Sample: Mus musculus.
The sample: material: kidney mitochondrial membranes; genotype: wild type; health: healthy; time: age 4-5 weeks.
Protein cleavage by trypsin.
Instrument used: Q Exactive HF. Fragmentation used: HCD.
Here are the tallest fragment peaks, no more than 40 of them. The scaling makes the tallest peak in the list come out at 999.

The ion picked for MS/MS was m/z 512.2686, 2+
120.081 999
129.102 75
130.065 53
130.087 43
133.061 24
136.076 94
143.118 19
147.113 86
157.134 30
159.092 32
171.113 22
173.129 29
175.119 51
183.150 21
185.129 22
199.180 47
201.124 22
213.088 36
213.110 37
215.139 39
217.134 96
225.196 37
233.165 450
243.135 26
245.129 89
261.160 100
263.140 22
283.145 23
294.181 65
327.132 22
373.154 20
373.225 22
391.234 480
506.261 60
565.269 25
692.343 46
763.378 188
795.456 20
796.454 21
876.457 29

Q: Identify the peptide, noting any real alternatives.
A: FLAWDPFK (99%)

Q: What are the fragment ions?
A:
y1	147.113
y2	294.181
y3	391.234
y4	506.261
y5	692.343
y6	763.378
y7	876.457
b2	261.160
y1-H2O	129.102
y1-NH3	130.087
y3-H2O	373.225
a2	233.165
internal-LA-CO	157.134
internal-LA	185.129
internal-DP	213.088
internal-PF-CO	217.134
internal-PF	245.129
internal-AWD	373.154
imm. F	120.081
imm. W	159.092

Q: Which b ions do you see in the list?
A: b2.

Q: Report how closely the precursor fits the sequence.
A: Expected m/z 512.2686; deviation +0.1 ppm.